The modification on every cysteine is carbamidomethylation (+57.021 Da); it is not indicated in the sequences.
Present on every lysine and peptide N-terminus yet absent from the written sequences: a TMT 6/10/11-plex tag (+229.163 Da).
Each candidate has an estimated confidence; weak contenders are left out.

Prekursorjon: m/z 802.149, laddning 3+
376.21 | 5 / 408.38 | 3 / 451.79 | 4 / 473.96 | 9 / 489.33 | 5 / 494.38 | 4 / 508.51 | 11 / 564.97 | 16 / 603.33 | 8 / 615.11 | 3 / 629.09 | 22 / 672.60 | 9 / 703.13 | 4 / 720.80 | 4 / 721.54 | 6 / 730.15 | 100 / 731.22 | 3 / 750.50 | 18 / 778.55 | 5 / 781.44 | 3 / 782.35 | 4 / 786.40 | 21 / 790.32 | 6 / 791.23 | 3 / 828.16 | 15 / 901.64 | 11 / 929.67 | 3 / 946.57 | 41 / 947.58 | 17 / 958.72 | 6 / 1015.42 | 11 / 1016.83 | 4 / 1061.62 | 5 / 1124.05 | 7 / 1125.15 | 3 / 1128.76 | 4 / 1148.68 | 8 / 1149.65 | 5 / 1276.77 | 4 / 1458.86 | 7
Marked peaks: 376.21 (y1+); 489.33 (y2+); 603.33 (y3+); 750.50 (y4+); 946.57 (y6+); 473.96 (y6++); 1061.62 (y7+); 1148.68 (y8+); 1276.77 (y9+); 408.38 (b3++); 451.79 (b4++); 508.51 (b5++); 1128.76 (b6+); 564.97 (b6++); 629.09 (b7++); 672.60 (b8++); 1458.86 (b9+); 730.15 (b9++); 778.55 (b10++); 828.16 (b11++); 901.64 (b12++); 958.72 (b13++); 1015.42 (b14++); 786.40 (y12-H2O++); 947.58 (y6+ iso1); 1149.65 (y8+ iso1)
Peptide candidates:
#1 KVESIIQSDPVFNLK	firm
Modified residues: only the fixed ones
Molecular formula: C102[13C]12H189N22[15N]3O30
Backbone bonds with an ion: 12 of 14
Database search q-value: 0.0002
Protein: Peroxisomal acyl-coenzyme A oxidase 2 (Acox2, P97562)
Protein's organism: Rattus norvegicus
Observed mass: 2403.425 Da

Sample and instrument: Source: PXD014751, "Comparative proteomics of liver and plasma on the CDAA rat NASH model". Derived from Rattus norvegicus. Rats were fed a choline-deficient L-amino acid-defined (CDAA) diet with cholesterol to induce NASH or a choline-supplemented (CSAA) control diet, and liver and plasma were profiled by TMT proteomics at 12 weeks to find fibrosis-predictive plasma biomarkers. Healthy and diseased animals were distributed equally across TMT plexes, and the results were integrated with liver RNA-Seq and histology. Recorded for this sample: strain: Han Wistar (RjHan:WI); time: 12 weeks on diet; diet: CDAA and CSAA animals mixed in one TMT plex. Digestion protease: trypsin. Instrument: Orbitrap Fusion Lumos; fragmentation: CID. The fragment scans are low resolution (about ±0.5 m/z).